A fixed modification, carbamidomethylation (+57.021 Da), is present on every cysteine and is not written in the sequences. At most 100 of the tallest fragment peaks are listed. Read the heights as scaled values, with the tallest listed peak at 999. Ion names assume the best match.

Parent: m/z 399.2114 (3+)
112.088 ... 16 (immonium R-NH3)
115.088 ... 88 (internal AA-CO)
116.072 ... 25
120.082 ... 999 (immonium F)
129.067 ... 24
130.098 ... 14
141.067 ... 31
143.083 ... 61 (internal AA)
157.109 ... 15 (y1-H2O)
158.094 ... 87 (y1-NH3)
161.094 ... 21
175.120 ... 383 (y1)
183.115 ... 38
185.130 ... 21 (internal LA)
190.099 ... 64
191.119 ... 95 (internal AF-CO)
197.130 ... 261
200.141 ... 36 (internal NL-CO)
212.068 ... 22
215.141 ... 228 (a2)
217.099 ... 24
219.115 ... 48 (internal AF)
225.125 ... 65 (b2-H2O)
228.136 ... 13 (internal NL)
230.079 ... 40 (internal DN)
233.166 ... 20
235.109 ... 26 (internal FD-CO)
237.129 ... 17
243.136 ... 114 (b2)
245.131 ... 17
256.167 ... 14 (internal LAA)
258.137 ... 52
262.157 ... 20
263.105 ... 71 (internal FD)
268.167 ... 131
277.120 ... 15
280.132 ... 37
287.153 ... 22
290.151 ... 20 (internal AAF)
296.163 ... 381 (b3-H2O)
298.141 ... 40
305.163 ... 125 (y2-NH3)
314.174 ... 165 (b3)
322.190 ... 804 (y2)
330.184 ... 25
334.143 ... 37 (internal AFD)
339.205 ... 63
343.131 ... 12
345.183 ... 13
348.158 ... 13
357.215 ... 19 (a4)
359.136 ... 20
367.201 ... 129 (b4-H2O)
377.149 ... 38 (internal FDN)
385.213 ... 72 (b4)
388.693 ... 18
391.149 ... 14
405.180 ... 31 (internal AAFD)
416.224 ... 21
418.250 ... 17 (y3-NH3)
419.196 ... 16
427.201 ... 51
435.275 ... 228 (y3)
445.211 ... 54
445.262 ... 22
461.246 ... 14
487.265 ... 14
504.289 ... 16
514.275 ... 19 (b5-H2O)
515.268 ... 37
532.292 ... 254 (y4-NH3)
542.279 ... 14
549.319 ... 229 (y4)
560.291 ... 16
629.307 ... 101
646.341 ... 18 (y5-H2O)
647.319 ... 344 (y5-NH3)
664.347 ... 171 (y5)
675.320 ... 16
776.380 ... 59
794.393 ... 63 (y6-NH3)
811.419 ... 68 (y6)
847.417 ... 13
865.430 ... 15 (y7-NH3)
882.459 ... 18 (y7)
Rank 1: ELAAFDNLFR
Confidence in the match: very high
Formula: C55H82N14O16
Bonds covered: 8 of 9
Neutral mass: 1194.612 Da
Order taken from the database: E1-L2

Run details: Taxonomy: Homo sapiens. Digestion of the proteins employed trypsin. Precursors were fragmented using HCD.